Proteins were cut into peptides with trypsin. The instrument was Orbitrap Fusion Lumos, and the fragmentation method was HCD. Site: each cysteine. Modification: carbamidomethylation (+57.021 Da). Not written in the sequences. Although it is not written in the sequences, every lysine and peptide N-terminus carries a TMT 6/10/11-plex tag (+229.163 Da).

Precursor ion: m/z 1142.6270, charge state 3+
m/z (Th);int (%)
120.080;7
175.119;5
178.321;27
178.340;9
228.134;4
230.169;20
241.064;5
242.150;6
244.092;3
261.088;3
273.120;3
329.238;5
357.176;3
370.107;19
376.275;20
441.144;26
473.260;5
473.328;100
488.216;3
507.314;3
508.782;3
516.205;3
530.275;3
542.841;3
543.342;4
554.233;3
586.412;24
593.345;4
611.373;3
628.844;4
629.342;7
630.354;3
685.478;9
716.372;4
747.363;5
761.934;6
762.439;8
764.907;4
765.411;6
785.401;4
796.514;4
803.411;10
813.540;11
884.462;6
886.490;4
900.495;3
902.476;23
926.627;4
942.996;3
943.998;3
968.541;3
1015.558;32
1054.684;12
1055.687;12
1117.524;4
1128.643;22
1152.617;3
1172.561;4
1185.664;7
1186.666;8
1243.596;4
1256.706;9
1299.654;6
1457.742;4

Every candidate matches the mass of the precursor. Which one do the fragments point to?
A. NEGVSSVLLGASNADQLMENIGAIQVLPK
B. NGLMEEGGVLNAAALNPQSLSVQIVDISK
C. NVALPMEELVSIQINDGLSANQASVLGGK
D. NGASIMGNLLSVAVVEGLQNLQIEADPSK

Candidate A, NEGVSSVLLGASNADQLMENIGAIQVLPK. Matches (b and y ions) = 17 for A, 1 for B, 1 for C and 1 for D.

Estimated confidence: high
Fragment assignments: 228.13 = NI internal; 230.17 = whole tag; 242.15 = QL internal; 244.09 = DQ internal; 261.09 = ME internal; 273.12 = ASN internal; 357.18 = DQL internal; 376.28 = y1; 473.26 = b2; 473.33 = y2; 488.22 = DQLM internal; 530.28 = b3; 586.41 = y3; 629.34 = b4; 685.48 = y4; 716.37 = b5; 762.44 = y12-H2O++; 785.40 = b6-H2O; 796.51 = y5-NH3; 803.41 = b6; 813.54 = y5; 884.46 = b7-H2O; 902.48 = b7; 926.63 = y6; 1015.56 = b8; 1054.68 = y8; 1055.69 = y8 13C; 1128.64 = b9; 1185.66 = b10; 1186.67 = b10 13C; 1256.71 = b11